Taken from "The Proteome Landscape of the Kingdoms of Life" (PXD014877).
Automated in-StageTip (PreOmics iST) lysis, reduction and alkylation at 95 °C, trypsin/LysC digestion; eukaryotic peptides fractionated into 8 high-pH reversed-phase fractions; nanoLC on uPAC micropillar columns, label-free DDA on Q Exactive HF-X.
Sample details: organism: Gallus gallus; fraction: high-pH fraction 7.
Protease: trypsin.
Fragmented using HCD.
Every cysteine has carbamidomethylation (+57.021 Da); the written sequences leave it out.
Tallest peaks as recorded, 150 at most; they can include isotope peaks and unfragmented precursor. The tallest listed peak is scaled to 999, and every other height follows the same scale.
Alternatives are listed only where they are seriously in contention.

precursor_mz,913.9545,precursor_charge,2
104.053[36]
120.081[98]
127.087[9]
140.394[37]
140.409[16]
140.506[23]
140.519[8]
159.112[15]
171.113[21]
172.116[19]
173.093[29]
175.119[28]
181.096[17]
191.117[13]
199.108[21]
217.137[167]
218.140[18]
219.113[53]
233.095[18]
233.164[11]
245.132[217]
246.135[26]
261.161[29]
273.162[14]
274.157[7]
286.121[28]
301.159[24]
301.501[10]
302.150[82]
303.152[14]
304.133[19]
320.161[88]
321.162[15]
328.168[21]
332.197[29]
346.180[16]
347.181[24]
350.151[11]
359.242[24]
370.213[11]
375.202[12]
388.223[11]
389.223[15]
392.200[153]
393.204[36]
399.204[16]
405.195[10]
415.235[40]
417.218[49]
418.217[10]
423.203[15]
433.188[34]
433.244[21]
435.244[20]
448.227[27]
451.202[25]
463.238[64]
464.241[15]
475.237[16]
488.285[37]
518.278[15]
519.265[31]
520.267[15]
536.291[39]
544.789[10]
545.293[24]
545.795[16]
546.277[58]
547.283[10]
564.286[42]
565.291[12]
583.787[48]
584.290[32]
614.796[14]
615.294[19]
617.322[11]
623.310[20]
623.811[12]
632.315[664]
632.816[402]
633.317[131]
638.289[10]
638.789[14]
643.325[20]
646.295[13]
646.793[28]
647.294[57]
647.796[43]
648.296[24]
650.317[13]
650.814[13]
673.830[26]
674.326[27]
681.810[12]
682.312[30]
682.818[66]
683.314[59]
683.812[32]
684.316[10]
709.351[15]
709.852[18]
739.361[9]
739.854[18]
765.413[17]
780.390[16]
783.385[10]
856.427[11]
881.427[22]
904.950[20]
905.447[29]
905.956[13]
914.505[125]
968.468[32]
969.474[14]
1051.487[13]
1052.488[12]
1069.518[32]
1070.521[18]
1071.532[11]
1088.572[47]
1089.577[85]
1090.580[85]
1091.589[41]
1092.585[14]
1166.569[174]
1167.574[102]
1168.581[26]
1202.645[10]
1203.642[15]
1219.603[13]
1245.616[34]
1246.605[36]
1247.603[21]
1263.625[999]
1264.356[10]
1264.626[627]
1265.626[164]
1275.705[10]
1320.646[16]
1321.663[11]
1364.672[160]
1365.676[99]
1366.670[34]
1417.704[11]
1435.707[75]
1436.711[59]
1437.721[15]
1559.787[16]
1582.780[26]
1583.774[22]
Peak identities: 175.119 y1 +R, 359.242 y3 +AL, 488.285 y4 +E, 617.322 y5 +E, 780.390 y6 +Y, 968.468 y8 +ST, 1069.518 y9 +T, 1166.569 y10 +P, 583.787 y10^2, 1263.625 y11 +P, 632.315 y11^2, 1364.672 y12 +T, 1435.707 y13 +A, 1582.780 y14 +F, 245.132 b2 +ML, 392.200 b3 +F, 463.238 b4 +A, 564.286 b5 +T, 1245.616 y11-H2O, 1246.605 y11-NH3, 623.310 y11-H2O^2, 673.830 y12-H2O^2, 674.326 y12-NH3^2, 1417.704 y13-H2O, 709.351 y13-H2O^2, 783.385 y14-NH3^2, 546.277 b5-H2O, 643.325 b6-H2O, 217.137 a2, 435.244 a4, 536.291 a5, 904.950 precursor-H2O^2, 905.447 precursor-NH3^2, 171.113 internal-TP-CO, 173.093 internal-AT, 181.096 internal-TP-H2O, 191.117 internal-FA-CO, 199.108 internal-TP, 219.113 internal-FA, 233.164 internal-LF-CO, 261.161 internal-LF, 302.150 internal-FAT-H2O, 320.161 internal-FAT, 332.197 internal-LFA, 433.244 internal-LFAT, 104.053 imm. M, 120.081 imm. F, 218.140 a2 isotope, 246.135 b2 isotope, 303.152 internal-FAT-H2O isotope, 321.162 internal-FAT isotope, 393.204 b3 isotope, 464.241 b4 isotope, 547.283 b5-H2O isotope, 565.291 b5 isotope, 584.290 y10^2 isotope, 623.811 y11-H2O^2 isotope, 632.816 y11^2 isotope, 633.317 y11^2 2nd isotope, 709.852 y13-H2O^2 isotope, 905.956 precursor-NH3^2 isotope, 969.474 y8 isotope, 1070.521 y9 isotope, 1071.532 y9 2nd isotope, 1167.574 y10 isotope, 1168.581 y10 2nd isotope, 1247.603 y11-NH3 isotope, 1264.626 y11 isotope, 1265.626 y11 2nd isotope, 1365.676 y12 isotope, 1366.670 y12 2nd isotope, 1436.711 y13 isotope, 1437.721 y13 2nd isotope, 1583.774 y14 isotope
Top hit: MLFATPPTSTYEEALR
Assignment confidence: 0.99
Alternative assignments: -
Mods: none
Elemental formula: C82H127N19O26S
Calculated monoisotopic mass: 1825.8920 Da
Share of listed intensity explained: 77%
Backbone bonds with an ion: 12 of 15
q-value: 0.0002
From protein: Regulator of microtubule dynamics protein 1 (RMDN1, A0A8V0YK88)
Species: Gallus gallus
Measured neutral mass: 1825.894 Da
Order not shown by the fragments: M1-L2, S9-T10, A14-L15